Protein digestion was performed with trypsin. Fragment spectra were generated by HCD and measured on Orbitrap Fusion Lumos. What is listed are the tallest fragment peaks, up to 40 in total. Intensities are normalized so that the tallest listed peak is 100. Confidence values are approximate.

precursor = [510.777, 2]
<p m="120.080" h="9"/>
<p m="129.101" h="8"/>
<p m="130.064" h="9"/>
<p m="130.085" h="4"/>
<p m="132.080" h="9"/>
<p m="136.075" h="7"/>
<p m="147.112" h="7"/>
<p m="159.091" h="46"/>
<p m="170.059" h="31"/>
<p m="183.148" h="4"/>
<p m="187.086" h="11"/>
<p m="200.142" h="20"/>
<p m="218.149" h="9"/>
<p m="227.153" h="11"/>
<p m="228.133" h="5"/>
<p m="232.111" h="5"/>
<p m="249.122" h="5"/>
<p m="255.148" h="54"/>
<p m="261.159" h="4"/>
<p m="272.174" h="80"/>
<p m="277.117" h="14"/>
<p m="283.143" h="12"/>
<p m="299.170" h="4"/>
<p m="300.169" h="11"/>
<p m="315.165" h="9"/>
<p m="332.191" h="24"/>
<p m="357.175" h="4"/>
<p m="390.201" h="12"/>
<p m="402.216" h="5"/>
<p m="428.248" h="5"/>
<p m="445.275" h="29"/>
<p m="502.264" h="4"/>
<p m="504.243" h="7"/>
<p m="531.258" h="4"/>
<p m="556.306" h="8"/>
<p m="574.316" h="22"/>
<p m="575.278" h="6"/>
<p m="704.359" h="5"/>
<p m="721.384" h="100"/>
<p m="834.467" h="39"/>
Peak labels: y(1)+ 147.112, y(2)+ 218.149, y(3)+ 332.191, y(4)+ 445.275, y(5)+ 574.316, y(6)+ 721.384, y(7)+ 834.467, b(2)+ 300.169, y(1)-H2O+ 129.101, y(1)-NH3+ 130.085, y(3)-NH3+ 315.165, y(4)-NH3+ 428.248, y(5)-H2O+ 556.306, y(6)-NH3+ 704.359, a(2)+ 272.174, precursor-NH3++ 502.264, internal-LN 228.133, internal-FE-CO 249.122, internal-LF 261.159, internal-FE 277.117, internal-LNA 299.170, internal-ELN 357.175, internal-LFE 390.201, internal-FELN 504.243, imm(F) 120.080, imm(W) 159.091
First choice: WLFELNAK
Confidence in the match: 99%
Not ruled out: none found
Explained intensity: 72%
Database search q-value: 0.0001
Observed mass: 1019.539 Da